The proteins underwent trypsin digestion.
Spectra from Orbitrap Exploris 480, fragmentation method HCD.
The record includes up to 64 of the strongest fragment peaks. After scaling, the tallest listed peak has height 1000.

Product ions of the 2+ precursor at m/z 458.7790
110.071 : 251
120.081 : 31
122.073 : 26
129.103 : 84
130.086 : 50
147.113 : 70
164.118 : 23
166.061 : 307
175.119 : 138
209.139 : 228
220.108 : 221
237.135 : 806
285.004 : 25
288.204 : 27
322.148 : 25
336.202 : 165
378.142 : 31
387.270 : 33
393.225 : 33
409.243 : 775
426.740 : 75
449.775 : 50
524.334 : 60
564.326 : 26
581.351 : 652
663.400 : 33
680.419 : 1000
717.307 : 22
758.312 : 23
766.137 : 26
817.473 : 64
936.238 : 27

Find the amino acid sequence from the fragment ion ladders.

With a charge of 2+, the precursor at m/z 458.7790 amounts to 915.543 Da as a neutral molecule.

From a start of water plus a proton (19.018), the y ions read from the C-terminal end:
y1 175.119: +156.101 = R
y2 288.204: +113.085 = L/I
y3 387.270: +99.066 = V
y4 524.334: +137.064 = H
y5 581.351: +57.017 = G
y6 680.419: +99.068 = V
y7 817.473: +137.054 = H
Last y -> MH+ (whole peptide): 99.08 = V

Reading the b ions from the N-terminus, with a proton (1.007) as the start:
b2 237.135: +236.128 = tentatively H + V, order unknown
b3 336.202: +99.067 = V
b4 393.225: +57.023 = G

Peptide matched to the spectrum: VHVGHVIR, computed mass 915.540 Da. These steps cannot tell L from I.

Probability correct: 99%
Peaks accounted for:
H immonium 110.07
y1 175.12
a2 209.14
b2 237.14
y2 288.20
b3 336.20
y3 387.27
b4 393.23
y7 2+ 409.24
precursor-H2O 2+ 449.78
y4 524.33
y5-NH3 564.33
y5 581.35
y6-NH3 663.40
y6 680.42
y7 817.47